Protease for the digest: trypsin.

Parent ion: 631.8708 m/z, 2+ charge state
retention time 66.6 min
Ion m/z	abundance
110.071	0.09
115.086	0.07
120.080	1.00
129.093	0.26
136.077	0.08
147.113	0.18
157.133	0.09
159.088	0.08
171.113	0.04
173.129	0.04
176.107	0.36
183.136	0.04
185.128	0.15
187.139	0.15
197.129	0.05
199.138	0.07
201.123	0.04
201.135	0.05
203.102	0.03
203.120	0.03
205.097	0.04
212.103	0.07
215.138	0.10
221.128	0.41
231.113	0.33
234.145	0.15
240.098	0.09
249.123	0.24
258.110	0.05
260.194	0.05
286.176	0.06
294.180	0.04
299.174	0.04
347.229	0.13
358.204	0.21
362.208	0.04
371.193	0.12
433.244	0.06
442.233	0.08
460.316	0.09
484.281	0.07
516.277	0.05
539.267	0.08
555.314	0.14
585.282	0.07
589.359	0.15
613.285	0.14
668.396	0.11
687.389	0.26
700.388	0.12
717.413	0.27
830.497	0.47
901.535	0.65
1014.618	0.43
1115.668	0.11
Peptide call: FTLALQELLSK (0.99)
PTMs: none
Formula: C59H99N13O17
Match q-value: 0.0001
Measured neutral mass: 1261.727 Da
Order taken from the database: none
Peak identities:
| m/z | ion |
|---|---|
| 147.113 | y1 |
| 234.145 | y2 |
| 347.229 | y3 |
| 460.316 | y4 |
| 589.359 | y5 |
| 717.413 | y6 |
| 830.497 | y7 |
| 901.535 | y8 |
| 1014.618 | y9 |
| 1115.668 | y10 |
| 249.123 | b2 |
| 362.208 | b3 |
| 433.244 | b4 |
| 286.176 | y5-H2O++ |
| 700.388 | y6-NH3 |
| 231.113 | b2-H2O |
| 221.128 | a2 |
| 157.133 | int(LA-CO) |
| 173.129 | int(LS-CO) |
| 185.128 | int(LA) |
| 197.129 | int(TL-H2O) |
| 201.123 | int(LS) |
| 215.138 | int(TL) |
| 240.098 | int(QE-H2O) |
| 258.110 | int(QE) |
| 371.193 | int(LQE) |
| 120.080 | imm(F) |